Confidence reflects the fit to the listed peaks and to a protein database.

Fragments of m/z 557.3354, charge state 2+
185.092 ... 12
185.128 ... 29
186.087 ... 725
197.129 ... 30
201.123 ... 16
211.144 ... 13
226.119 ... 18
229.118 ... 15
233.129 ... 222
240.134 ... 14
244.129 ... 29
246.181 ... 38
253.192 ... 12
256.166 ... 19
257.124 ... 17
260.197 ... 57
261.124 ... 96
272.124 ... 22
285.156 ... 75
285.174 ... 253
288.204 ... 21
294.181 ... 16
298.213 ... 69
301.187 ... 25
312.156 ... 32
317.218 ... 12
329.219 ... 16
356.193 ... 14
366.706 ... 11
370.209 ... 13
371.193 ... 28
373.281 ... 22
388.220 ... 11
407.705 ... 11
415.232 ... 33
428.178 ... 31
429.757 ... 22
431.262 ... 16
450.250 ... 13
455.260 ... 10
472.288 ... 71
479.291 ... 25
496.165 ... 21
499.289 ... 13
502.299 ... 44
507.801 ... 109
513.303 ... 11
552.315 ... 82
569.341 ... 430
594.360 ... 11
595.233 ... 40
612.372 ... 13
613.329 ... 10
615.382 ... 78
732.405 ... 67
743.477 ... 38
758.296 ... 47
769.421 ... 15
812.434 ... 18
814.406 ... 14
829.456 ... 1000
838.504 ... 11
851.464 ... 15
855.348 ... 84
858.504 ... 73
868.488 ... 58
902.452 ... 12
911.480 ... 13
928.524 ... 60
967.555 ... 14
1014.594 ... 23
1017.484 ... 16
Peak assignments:
m/z 507.80: y10(2+)
m/z 615.38: y6
m/z 858.50: y8
m/z 868.49: b9
m/z 502.30: y5
m/z 743.48: y7
m/z 246.18: y2
m/z 371.19: b4
m/z 479.29: y9(2+)
m/z 1014.59: y10
m/z 429.76: y8(2+)
m/z 256.17: b3
m/z 431.26: y4
m/z 851.46: b9-NH3
m/z 967.56: b10
m/z 612.37: b6
m/z 499.29: b5
m/z 317.22: y3
m/z 594.36: b6-H2O
Best candidate: VGVDKLANAVK
Estimated confidence: 0.90
Close rivals: none found
Mass error: +0.8 ppm | Share of listed intensity explained: 14% | Bond coverage: 10 of 10 | Species: Chlorobaculum tepidum | Observed mass: 1112.656 Da | Order not shown by the fragments: none
Likely also present: GQVPYPPVTR (2+), giving b2 186.09, b3 285.16, y4 472.29, y5 569.34, y6 732.41, y7 829.46, y8 928.52

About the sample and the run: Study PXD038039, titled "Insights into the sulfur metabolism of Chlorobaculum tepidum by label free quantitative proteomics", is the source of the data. Material from Chlorobaculum tepidum TLS was analysed. Experimental condition: material: whole cell lysate; time: 20 hours post incubation. Proteolytic enzyme: trypsin. These are HCD spectra.